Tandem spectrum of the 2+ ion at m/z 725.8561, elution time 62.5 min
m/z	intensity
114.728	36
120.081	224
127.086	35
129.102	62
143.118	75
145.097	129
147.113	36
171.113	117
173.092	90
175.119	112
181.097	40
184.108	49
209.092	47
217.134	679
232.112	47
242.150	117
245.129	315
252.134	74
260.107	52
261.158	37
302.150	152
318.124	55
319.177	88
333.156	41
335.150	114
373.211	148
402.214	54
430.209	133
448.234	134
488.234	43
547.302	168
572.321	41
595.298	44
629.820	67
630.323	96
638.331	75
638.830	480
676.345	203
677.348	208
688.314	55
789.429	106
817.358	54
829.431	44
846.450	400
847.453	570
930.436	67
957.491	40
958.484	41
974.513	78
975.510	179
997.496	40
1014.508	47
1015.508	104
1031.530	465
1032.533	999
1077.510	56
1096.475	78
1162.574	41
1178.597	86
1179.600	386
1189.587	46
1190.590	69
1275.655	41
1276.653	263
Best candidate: not identified
Observed mass: 1449.698 Da

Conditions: Cleaved with trypsin. Instrument = Orbitrap Exploris 480; fragmentation = HCD.